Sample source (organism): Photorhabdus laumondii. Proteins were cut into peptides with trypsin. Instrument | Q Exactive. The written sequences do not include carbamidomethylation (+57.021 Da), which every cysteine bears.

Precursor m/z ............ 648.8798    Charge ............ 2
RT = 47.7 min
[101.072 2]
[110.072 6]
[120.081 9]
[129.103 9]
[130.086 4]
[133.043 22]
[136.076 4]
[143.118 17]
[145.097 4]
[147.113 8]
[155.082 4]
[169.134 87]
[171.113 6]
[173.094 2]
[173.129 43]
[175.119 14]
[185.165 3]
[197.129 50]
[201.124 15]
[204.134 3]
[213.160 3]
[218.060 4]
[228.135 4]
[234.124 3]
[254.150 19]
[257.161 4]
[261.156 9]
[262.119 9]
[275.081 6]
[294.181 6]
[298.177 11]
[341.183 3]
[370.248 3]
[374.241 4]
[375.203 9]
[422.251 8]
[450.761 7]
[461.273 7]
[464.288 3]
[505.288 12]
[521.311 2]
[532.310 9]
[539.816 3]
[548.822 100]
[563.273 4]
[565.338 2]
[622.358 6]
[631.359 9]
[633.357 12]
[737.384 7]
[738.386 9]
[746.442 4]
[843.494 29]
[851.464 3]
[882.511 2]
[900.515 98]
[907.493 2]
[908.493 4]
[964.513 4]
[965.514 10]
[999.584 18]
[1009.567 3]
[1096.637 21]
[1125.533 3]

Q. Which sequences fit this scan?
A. SLPVGPLTASIGGK, very strong, 99%

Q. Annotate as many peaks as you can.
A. [(129.103, "y1-H2O"), (130.086, "y1-NH3"), (143.118, "IG-CO internal"), (145.097, "TA-CO internal"), (147.113, "y1"), (155.082, "GP internal"), (169.134, "PV-CO internal"), (171.113, "IG internal"), (173.094, "TA internal"), (173.129, "a2"), (197.129, "PV internal"), (201.124, "b2"), (204.134, "y2"), (228.135, "IGG internal"), (254.150, "PVG internal"), (261.156, "y3"), (298.177, "b3"), (374.241, "y4"), (422.251, "y9++"), (450.761, "y10++"), (461.273, "y5"), (464.288, "PVGPL internal"), (532.310, "y6"), (539.816, "y12-H2O++"), (548.822, "y12++"), (565.338, "PVGPLT internal"), (633.357, "y7"), (746.442, "y8"), (843.494, "y9"), (882.511, "y10-H2O"), (900.515, "y10"), (999.584, "y11"), (1096.637, "y12")]

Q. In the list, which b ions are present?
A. b2 and b3.

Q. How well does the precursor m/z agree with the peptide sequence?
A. The error is +0.1 ppm relative to the theoretical m/z of 648.8797.

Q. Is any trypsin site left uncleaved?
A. None.